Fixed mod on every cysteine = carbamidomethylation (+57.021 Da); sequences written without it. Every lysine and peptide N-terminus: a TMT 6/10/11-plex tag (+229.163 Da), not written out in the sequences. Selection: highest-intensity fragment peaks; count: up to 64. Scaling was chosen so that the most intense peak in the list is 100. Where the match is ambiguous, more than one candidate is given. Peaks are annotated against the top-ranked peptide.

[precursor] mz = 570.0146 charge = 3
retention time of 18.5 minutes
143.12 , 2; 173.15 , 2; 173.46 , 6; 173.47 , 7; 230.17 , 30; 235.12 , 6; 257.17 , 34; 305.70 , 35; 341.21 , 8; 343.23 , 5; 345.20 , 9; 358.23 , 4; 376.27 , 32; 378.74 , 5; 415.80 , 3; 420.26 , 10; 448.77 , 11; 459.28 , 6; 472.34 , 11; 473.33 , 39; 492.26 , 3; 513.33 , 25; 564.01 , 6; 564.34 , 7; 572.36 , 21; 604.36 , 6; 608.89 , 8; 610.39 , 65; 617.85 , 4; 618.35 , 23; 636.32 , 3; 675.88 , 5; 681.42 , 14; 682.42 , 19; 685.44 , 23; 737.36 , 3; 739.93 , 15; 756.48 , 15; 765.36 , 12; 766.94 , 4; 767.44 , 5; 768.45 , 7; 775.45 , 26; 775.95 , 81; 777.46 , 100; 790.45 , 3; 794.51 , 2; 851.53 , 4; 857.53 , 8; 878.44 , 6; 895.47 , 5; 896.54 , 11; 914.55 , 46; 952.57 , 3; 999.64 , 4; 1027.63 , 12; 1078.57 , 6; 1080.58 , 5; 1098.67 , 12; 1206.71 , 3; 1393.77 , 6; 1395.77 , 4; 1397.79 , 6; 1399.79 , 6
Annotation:
* 376.27 = y1 +K
* 473.33 = y2 +P
* 415.80 = y3++ +K
* 472.34 = y4++ +L
* 608.89 = y7++ +GSE
* 682.42 = y8++ +F
* 345.20 = b1 +D
* 492.26 = b2 +F
* 636.32 = b4 +GS
* 765.36 = b5 +E
* 878.44 = b6 +L
* 618.35 = b7++ +K
* 737.36 = a5
* 564.01 = precursor-H2O+++
* 230.17 = whole tag
* 564.34 = precursor-H2O+++ 13C
Best candidate: DFGSELKPK
Chance of being right: 0.99
Elemental formula: C70[13C]12H133N14[15N]3O21
Source protein: Cystathionine beta-synthase (CTHT_0022050, G0S402)
Residues: 458-466
Species: Chaetomium thermophilum
Observed mass: 1707.022 Da
Order taken from the database: G3-S4
Probably co-isolated: QTILATGIAPHK, charge 3, m/z 570.02; its peaks: b2 459.28, y2 513.33, b3 572.36, y3 610.39, y4 681.42, b4 685.44, b5 756.48, y5 794.51, y6 851.53, b6 857.53, b7 914.55, y7 952.57, b8 1027.63, b9 1098.67

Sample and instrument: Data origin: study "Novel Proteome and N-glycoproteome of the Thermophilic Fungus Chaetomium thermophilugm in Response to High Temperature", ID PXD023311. Biological source: Thermochaetoides thermophila. The sample: strain: CGMCC 3.17990; material: mycelium; medium: CCM medium; time: 3 days growth; temperature: 30, 50 and 55 °C mixed in one TMT set; fraction: 7. Cleaved with trypsin. Data were collected with HCD fragmentation on Q Exactive Plus.